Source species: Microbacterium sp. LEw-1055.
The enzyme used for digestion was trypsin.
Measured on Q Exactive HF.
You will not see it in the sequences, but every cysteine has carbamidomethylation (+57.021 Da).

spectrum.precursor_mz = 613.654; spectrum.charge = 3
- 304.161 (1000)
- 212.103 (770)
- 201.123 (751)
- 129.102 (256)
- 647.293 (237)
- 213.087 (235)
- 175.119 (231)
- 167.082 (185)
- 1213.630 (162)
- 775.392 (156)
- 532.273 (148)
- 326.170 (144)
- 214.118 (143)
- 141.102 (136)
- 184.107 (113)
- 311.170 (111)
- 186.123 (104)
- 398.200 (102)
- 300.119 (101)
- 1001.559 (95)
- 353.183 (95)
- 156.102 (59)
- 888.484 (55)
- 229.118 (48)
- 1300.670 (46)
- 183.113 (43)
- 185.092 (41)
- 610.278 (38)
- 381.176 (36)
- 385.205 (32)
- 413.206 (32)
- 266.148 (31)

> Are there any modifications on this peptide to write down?
None.

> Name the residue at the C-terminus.
Arginine, R.

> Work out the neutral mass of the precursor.
That works out to 1837.940 Da: (m/z − 1.00728) × 3.

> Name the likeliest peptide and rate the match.
DLPNVSPDLLKDLDER
Conf.: confident

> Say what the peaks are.
y2 at 304.161, internal PN at 212.103, a2 at 201.123, y5 at 647.293, internal PD at 213.087, y1 at 175.119, internal SP-H2O at 167.082, y10 at 1213.630, y6 at 775.392, y4 at 532.273, b3 at 326.170, internal NV at 214.118, internal PN-CO at 184.107, internal PNV at 311.170, internal NV-CO at 186.123, internal PNVS at 398.200, internal SPD at 300.119, y8 at 1001.559, b2 at 229.118, y11 at 1300.670, internal SP at 185.092, internal PNVSPD at 610.278

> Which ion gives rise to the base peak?
m/z 304.161 = y2; the last 2 residues (ER), charge 1+.

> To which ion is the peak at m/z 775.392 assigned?
The peak at m/z 775.392 comes from y6, that is, the last 6 residues (KDLDER), charge 1+.